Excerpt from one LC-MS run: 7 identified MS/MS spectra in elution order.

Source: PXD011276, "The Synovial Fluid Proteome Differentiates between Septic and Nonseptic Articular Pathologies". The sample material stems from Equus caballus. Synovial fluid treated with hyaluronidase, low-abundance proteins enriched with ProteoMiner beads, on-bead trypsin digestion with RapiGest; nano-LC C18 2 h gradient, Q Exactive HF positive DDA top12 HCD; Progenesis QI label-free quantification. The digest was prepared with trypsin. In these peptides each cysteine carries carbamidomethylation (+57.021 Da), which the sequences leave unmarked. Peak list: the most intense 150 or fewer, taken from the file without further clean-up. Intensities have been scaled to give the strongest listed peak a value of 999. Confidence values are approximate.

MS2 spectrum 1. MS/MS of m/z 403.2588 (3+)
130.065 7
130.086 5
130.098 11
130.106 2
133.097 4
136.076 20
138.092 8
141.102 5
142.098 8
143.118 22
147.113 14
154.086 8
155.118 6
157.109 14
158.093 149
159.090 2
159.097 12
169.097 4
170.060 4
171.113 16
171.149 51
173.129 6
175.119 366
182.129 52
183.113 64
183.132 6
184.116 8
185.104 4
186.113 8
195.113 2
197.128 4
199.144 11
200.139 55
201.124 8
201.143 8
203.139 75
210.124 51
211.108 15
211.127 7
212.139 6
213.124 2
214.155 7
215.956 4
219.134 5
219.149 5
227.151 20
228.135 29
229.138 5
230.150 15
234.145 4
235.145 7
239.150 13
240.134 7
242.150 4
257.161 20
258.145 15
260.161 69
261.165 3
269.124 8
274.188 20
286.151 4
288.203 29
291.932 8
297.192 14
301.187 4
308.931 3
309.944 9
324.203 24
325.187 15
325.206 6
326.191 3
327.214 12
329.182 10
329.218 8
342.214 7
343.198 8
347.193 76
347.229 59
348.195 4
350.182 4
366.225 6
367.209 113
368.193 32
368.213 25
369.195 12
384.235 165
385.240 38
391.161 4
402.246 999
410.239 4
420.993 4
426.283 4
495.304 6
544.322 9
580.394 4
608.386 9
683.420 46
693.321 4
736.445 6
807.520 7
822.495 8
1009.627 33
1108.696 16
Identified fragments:
y(1)	175.119
y(2)	274.188
y(6)	683.420
y(6)²⁺	342.214
y(9)	1009.627
y(10)	1108.696
b(2)	199.144
y(1)-H2O	157.109
y(1)-NH3	158.093
y(2)-NH3	257.161
y(3)-H2O	384.235
y(7)-NH3	822.495
a(2)	171.149
AVR internal	327.214
PAIQ internal	410.239
VAVR internal	426.283
y(1)-NH3 13C	159.097
y(3)-H2O 13C	385.240
Assignment: VVAVRPAIQVR (0.95)
Calculated mass: 1206.7561 Da
Precursor error: -1.2 ppm
Cleavages seen: 5 of 10
Observed mass: 1206.755 Da

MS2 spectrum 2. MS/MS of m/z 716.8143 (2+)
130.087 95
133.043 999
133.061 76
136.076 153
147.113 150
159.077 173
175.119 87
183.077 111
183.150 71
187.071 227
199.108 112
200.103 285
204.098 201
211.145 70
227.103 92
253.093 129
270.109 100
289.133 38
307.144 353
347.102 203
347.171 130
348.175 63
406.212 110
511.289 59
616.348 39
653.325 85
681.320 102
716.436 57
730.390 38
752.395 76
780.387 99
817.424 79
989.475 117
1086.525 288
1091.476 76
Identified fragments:
y(1)	147.113
y(2)	307.144
y(3)	406.212
y(5)	616.348
y(7)	730.390
y(8)	817.424
y(10)	989.475
y(11)	1086.525
b(2)	187.071
b(3)	347.102
y(1)-NH3	130.087
y(2)-H2O	289.133
a(2)	159.077
PGD internal	270.109
imm C(cam)	133.043
Assignment: DACPGDSGGPLVCK (0.99)
Calculated mass: 1431.6123 Da
Precursor error: +1.3 ppm
Cleavages seen: 9 of 13
Observed mass: 1431.614 Da

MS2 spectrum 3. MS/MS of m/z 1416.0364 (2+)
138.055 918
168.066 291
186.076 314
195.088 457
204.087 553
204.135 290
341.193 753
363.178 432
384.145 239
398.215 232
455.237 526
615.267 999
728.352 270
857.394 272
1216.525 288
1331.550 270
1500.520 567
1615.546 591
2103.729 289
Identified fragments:
y(2)	204.135
y(3)	341.193
y(4)	398.215
y(5)	455.237
y(6)	615.267
y(7)	728.352
y(8)	857.394
y(11)	1216.525
y(12)	1331.550
b(11)	1500.520
b(12)	1615.546
b(16)	2103.729
GH internal	195.088
Assignment: FCECDDRECIDDETEEICGGHGK (0.90)
Calculated mass: 2830.0575 Da
Precursor error: +0.3 ppm
Cleavages seen: 9 of 22
Observed mass: 2830.058 Da

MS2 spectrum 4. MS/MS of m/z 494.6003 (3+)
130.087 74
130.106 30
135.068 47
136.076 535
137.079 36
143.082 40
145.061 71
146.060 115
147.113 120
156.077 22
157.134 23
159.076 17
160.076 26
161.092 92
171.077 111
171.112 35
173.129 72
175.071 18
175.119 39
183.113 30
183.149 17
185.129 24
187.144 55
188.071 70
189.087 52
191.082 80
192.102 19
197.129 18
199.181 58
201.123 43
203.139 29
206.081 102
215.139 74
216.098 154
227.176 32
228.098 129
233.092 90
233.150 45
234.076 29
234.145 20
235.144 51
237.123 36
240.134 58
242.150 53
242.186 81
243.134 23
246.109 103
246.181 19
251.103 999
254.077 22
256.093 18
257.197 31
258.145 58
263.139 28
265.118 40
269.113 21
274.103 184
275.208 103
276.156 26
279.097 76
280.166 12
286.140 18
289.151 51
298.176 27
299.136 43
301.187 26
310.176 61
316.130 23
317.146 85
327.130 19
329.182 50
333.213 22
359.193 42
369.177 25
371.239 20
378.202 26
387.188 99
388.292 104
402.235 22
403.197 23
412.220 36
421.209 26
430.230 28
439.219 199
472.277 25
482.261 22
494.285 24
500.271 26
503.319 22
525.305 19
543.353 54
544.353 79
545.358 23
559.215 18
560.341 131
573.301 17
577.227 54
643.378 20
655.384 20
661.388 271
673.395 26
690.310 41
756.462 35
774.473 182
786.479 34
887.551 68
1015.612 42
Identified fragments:
y(1)	147.113
y(2)	275.208
y(3)	388.292
y(4)	503.319
y(5)	560.341
y(6)	661.388
y(7)	774.473
y(8)	887.551
y(10)	1015.612
b(2)	279.097
y(1)-NH3	130.087
y(2)-H2O	257.197
y(6)-H2O	643.378
y(7)-H2O	756.462
b(6)-H2O	577.227
b(7)-H2O	690.310
a(2)	251.103
SG internal	145.061
AL-CO internal	157.134
TG internal	159.076
TS-CO internal	161.092
TS-H2O internal	171.077
AL internal	185.129
LT-CO internal	187.144
TS internal	189.087
LT-H2O internal	197.129
LL-CO internal	199.181
LT internal	215.139
SGA internal	216.098
LL internal	227.176
TSG-H2O internal	228.098
YT-CO internal	237.123
GAL internal	242.150
LK internal	242.186
TSG internal	246.109
TGD-H2O internal	256.093
YT internal	265.118
TGD internal	274.103
GDL internal	286.140
TSGA internal	317.146
SGAL internal	329.182
LTGD internal	387.188
imm Y	136.076
imm Y 13C	137.079
Assignment: DYTSGALLTGDLKK (0.99)
Calculated mass: 1480.7773 Da
Precursor error: +1.2 ppm
Cleavages seen: 10 of 13
Observed mass: 1480.779 Da

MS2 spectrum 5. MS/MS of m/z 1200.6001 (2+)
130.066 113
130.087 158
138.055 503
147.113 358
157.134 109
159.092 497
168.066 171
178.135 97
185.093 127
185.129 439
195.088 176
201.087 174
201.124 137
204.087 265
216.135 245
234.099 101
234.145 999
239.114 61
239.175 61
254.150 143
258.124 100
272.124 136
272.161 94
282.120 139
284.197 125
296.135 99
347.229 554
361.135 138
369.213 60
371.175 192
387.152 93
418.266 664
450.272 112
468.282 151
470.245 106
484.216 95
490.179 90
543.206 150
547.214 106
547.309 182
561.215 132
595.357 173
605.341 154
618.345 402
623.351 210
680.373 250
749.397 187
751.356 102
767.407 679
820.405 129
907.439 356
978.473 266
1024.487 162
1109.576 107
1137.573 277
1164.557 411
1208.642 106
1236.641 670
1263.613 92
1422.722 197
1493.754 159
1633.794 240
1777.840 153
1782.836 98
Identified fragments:
y(1)	147.113
y(2)	234.145
y(3)	347.229
y(4)	418.266
y(5)	547.309
y(6)	618.345
y(8)	820.405
y(9)	907.439
y(10)	978.473
y(11)	1164.557
y(12)	1263.613
y(15)	1633.794
y(17)	1777.840
b(2)	185.129
b(3)	284.197
b(6)	623.351
b(7)	680.373
b(8)	767.407
b(10)	1024.487
b(11)	1137.573
b(12)	1236.641
b(13)	1422.722
b(14)	1493.754
b(17)	1782.836
y(1)-NH3	130.087
y(2)-H2O	216.135
b(5)-H2O	468.282
b(6)-H2O	605.341
b(8)-H2O	749.397
a(2)	157.134
a(6)	595.357
a(11)	1109.576
a(12)	1208.642
SP internal	185.093
HG internal	195.088
AE internal	201.087
VT internal	201.124
TH internal	239.114
AVT-H2O internal	254.150
WA internal	258.124
AEA internal	272.124
AVT internal	272.161
HGS internal	282.120
THG internal	296.135
ASSD internal	361.135
PCL internal	371.175
DAEA internal	387.152
PCLV internal	470.245
imm W	159.092
Assignment: LAVTTHGSPCLVWASSDAEALSK (0.99)
Calculated mass: 2399.1791 Da
Precursor error: +2.7 ppm
Cleavages seen: 17 of 22
Observed mass: 2399.186 Da

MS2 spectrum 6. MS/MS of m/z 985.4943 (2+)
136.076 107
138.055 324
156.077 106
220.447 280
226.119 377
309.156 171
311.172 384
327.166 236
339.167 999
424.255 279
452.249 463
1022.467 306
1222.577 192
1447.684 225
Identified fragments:
y(9)	1022.467
y(11)	1222.577
y(13)	1447.684
b(3)	339.167
b(4)	452.249
a(3)	311.172
a(4)	424.255
PQ internal	226.119
PQT-H2O internal	309.156
PQT internal	327.166
Assignment: (-17.03)-QNLLAPQTVSSEETDNLK (0.90)
Calculated mass: 1968.9640 Da
Precursor error: +5.1 ppm
Cleavages seen: 5 of 17
Observed mass: 1968.974 Da

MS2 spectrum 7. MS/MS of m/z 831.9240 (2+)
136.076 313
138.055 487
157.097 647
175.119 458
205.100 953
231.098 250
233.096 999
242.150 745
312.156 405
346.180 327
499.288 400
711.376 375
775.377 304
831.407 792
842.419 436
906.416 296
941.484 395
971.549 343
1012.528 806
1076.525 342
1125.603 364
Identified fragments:
y(1)	175.119
y(6)	775.377
y(7)	906.416
y(9)	1076.525
b(2)	233.096
b(3)	346.180
y(6)-CH4SO	711.376
y(7)-CH4SO	842.419
y(8)-CH4SO	941.484
y(9)-CH4SO	1012.528
y(10)-CH4SO	1125.603
a(2)	205.100
Assignment: TMLQIAVMPM(+15.99)LNER (0.85)
Calculated mass: 1661.8303 Da
Precursor error: +1.9 ppm
Cleavages seen: 6 of 13
Observed mass: 1661.833 Da